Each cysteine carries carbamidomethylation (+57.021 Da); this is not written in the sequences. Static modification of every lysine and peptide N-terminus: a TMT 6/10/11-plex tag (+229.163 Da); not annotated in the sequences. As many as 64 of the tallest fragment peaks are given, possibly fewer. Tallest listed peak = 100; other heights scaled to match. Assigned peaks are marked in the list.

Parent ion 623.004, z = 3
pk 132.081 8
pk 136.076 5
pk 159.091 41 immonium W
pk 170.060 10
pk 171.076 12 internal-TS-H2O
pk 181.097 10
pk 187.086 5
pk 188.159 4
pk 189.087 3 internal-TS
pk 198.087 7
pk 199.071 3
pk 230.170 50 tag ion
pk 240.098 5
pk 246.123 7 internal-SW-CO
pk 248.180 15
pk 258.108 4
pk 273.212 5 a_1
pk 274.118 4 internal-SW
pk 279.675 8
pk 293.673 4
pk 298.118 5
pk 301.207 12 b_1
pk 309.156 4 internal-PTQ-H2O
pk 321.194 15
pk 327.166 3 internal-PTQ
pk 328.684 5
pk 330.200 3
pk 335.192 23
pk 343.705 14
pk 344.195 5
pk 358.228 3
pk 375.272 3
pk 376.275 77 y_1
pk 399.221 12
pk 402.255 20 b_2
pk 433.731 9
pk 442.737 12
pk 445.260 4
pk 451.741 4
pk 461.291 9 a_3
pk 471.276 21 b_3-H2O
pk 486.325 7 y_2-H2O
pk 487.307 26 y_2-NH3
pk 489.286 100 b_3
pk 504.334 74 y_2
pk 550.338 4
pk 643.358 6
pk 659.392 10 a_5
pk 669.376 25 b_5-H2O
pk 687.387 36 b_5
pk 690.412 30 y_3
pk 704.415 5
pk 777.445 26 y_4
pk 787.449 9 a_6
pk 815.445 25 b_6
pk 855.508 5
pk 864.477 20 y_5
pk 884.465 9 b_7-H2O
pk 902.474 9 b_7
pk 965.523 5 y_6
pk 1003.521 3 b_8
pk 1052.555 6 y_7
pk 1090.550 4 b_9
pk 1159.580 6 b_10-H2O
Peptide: ATSPTQSTSSWQK
Probability: 99%
Close rivals: nothing close
Molecular formula: C75[13C]8H133N19[15N]2O27
Matched intensity: 75%
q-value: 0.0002
Species: Homo sapiens
Measured neutral mass: 1865.990 Da
Residues the ladder does not order: P4-T5

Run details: This one is from Homo sapiens. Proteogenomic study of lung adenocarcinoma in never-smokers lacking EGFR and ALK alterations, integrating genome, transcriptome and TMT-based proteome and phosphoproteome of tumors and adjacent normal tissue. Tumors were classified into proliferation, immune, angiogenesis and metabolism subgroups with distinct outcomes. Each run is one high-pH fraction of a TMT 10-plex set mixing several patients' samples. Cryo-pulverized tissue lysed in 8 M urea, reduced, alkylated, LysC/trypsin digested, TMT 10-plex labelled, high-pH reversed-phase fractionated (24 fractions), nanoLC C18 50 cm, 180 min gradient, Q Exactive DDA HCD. Conditions of this sample: material: lung tissue; clinical group: never-smoker lung adenocarcinoma without EGFR or ALK alteration; extract: tryptic peptides, high-pH reversed-phase fraction, global proteome; fraction: 24. The proteins had been digested by trypsin. Note that the data were acquired on Q Exactive with HCD fragmentation.